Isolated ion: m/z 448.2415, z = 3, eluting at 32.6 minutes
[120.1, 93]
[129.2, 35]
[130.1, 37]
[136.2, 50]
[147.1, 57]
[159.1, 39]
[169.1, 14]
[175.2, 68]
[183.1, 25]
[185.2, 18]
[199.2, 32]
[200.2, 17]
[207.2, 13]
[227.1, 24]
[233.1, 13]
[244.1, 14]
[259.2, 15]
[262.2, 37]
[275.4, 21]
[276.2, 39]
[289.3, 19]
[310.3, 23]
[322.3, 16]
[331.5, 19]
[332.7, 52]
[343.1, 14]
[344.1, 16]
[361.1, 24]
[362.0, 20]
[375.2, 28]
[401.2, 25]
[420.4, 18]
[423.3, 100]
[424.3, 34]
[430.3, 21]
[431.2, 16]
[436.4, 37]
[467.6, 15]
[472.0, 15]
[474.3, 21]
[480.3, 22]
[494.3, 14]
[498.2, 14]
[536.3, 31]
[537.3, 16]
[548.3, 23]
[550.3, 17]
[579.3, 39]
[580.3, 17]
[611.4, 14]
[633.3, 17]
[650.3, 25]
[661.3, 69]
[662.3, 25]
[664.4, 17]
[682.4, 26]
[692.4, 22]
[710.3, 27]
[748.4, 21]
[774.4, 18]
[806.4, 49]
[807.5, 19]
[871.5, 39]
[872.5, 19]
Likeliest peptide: ILACAPLYHWR [high, 99%]
PTMs: none; Monoisotopic mass: 1341.7016 Da; Mass error: +0.8 ppm; Share of listed intensity explained: 39%; Protein's organism: Mus musculus; Residues whose order the peaks leave open: I1-C4, H9-W10
Peak labels: 423.3 is b8++, 661.3 is y4, 175.2 is y1, 332.7 is b7-H2O++, 136.2 is immonium Y, 871.5 is y6, 159.1 is immonium W, 276.2 is b6-H2O++, 436.4 is y6++, 199.2 is a2, 682.4 is b7, 662.3 is y4 13C, 401.2 is b4, 480.3 is y3-H2O, 872.5 is y6 13C, 774.4 is y5, 664.4 is b7-H2O, 472.0 is y7++, 498.2 is y3

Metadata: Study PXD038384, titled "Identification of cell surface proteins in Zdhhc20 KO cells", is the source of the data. Sample organism: Mus musculus. ZDHHC20, a palmitoyl transferase found in an shRNA screen to promote the metastatic outgrowth of pancreatic cancer cells, was knocked out by CRISPR/Cas9 in mouse pancreatic cancer cells. The cell surface proteome of the knockout cells was compared with that of the parental cells. Sample details: material: pancreatic cancer cells; genotype: wild type (parental); extract: cell surface biotinylation enrichment. The digestion used trypsin. Fragment spectra were generated by HCD and measured on Orbitrap Fusion Lumos. Fragments were measured at unit resolution, so match them within 0.5 m/z.